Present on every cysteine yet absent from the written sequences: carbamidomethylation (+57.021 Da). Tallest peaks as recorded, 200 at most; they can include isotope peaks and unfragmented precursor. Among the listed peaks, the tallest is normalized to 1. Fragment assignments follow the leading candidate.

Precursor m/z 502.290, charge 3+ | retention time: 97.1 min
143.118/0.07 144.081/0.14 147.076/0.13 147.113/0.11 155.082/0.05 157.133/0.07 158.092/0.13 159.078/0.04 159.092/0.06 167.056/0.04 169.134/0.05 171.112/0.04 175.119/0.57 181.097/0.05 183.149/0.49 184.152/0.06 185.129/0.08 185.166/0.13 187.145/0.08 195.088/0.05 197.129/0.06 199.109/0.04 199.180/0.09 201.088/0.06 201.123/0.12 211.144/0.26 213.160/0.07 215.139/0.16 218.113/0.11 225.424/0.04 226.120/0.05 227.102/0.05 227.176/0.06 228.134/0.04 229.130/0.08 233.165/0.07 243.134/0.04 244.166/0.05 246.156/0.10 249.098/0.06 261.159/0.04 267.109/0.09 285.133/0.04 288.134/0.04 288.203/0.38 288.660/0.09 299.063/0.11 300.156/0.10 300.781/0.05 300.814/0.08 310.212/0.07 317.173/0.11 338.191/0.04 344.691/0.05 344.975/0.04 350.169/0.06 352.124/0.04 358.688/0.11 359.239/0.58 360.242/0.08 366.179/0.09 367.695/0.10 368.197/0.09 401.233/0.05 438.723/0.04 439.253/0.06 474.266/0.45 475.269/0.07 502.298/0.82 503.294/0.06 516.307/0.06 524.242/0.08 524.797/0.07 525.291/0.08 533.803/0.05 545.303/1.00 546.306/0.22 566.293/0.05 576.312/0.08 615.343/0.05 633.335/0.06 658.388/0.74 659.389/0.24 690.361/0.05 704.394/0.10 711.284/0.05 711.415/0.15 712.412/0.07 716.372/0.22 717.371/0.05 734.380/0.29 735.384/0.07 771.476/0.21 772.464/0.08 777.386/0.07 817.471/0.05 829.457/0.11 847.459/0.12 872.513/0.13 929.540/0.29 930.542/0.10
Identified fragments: 175.12 y1, 246.16 y2, 359.24 y3, 474.27 y4, 545.30 y5, 658.39 y6, 771.48 y7, 872.51 y8, 929.54 y9, 533.80 y10++, 704.39 y13++, 211.14 b2, 310.21 b3, 439.25 b4, 576.31 b5, 288.66 b5++, 633.34 b6, 317.17 b6++, 734.38 b7, 367.70 b7++, 847.46 b8, 158.09 y1-NH3, 229.13 y2-NH3, 524.80 y10-H2O++, 525.29 y10-NH3++, 716.37 b7-H2O, 358.69 b7-H2O++, 829.46 b8-H2O, 183.15 a2, 157.13 int LA-CO, 159.08 int GT, 185.13 int LA, 185.17 int LV-CO, 187.15 int TI-CO, 195.09 int HG, 197.13 int TI-H2O, 199.18 int IL-CO, 213.16 int LV, 215.14 int TI, 227.18 int IL, 249.10 int EH-H2O, 267.11 int EH, 300.16 int LAD, 366.18 int VEH, 184.15 a2 iso1, 360.24 y3 iso1, 368.20 b7++ iso1, 475.27 y4 iso1, 546.31 y5 iso1, 659.39 y6 iso1, 717.37 b7-H2O iso1, 735.38 b7 iso1, 930.54 y9 iso1
Match: PLVEHGTILADIAR
Reliability: 99%
Formula: C67H113N19O20
Bonds covered: 13 of 13
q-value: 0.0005
Precursor neutral mass: 1503.848 Da
Residues whose order the peaks leave open: none

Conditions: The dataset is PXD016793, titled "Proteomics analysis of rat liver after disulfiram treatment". Sample: Rattus norvegicus. The sample: strain: Sprague-Dawley; material: liver; treatment: disulfiram; dose: 100 mg/kg body weight; medium: standard diet; time: 12 weeks. The enzyme used for digestion was trypsin. The spectra come from Q Exactive, and fragmentation was by HCD.